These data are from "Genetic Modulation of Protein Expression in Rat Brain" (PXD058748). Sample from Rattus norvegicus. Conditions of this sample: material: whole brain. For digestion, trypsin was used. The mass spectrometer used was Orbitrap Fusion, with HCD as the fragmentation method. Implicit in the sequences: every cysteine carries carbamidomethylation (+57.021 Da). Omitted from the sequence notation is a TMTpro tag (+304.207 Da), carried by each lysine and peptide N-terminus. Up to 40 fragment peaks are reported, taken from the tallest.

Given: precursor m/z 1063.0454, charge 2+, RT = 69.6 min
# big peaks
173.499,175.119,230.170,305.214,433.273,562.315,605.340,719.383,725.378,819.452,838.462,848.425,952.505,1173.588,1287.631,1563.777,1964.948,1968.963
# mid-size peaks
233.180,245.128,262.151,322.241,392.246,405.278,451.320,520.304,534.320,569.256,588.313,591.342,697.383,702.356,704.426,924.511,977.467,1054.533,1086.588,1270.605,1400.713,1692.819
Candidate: QEYLNPVEENPFVSR (99%)
PTMs: only the fixed ones; Theoretical neutral mass: 2124.0812 Da; Share of listed intensity explained: 75%; Backbone bonds with an ion: 11 of 14; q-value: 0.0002; Source protein: Receptor tyrosine-protein kinase erbB-4 (Erbb4, Q62956); Residues: 1160-1174; Precursor neutral mass: 2124.076 Da; Order not fixed by the main ion series: P6-V7, P11-V13
Marked peaks:
175.12  y1
245.13  internal-PF
262.15  y2
305.21  cleaved tag
405.28  a1
433.27  b1
534.32  a2
562.32  b2
569.26  internal-PVEEN
588.31  y5-NH3
605.34  y5
697.38  a3
702.36  y6-NH3
719.38  y6
725.38  b3
838.46  b4
848.43  y7
924.51  a5
952.51  b5
977.47  y8
1054.53  precursor-NH3++
1173.59  y10
1270.61  y11-NH3
1287.63  y11
1400.71  y12
1563.78  y13
1692.82  y14